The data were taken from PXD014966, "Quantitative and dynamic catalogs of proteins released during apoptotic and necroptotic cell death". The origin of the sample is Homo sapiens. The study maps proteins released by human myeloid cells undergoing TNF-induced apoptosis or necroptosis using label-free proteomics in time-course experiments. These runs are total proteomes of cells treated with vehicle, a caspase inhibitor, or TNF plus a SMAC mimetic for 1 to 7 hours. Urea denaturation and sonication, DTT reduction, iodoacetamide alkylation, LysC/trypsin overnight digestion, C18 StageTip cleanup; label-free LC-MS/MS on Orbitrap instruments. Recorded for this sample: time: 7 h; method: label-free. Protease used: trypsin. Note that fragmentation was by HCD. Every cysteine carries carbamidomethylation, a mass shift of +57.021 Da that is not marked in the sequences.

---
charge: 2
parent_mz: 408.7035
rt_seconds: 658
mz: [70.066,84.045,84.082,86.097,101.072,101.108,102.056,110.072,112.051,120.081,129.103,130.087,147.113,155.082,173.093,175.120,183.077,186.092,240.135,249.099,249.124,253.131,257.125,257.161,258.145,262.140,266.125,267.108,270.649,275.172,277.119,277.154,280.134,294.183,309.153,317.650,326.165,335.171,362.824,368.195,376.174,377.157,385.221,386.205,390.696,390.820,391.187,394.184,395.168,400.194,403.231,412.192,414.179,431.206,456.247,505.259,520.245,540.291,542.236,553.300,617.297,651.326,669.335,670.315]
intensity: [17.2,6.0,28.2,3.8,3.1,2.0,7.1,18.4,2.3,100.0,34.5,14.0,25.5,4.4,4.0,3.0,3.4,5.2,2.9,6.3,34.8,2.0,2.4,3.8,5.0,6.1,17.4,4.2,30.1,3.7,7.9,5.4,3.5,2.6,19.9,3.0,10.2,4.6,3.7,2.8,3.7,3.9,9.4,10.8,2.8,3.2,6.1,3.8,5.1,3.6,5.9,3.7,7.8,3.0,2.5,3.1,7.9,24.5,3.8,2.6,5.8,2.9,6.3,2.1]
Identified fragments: 147.113 y1+ +K; 275.172 y3+ +AG; 403.231 y4+ +Q; 540.291 y5+ +H; 270.649 y5++; 277.119 b2+ +EF; 414.179 b3+ +H; 542.236 b4+ +Q; 129.103 y1-H2O+; 130.087 y1-NH3+; 257.161 y3-H2O+; 258.145 y3-NH3+; 385.221 y4-H2O+; 386.205 y4-NH3+; 102.056 a1+; 249.124 a2+; 400.194 prec-NH3++; 257.125 internal QAG; 266.125 internal HQ; 394.184 internal HQAG; 84.045 E-H2O immonium; 84.082 K-NH3 immonium; 101.072 Q immonium; 101.108 K immonium; 110.072 H immonium; 120.081 F immonium
Peptide candidates: {"EFHQAGK": "65%", "FEHQAGK": "20%"}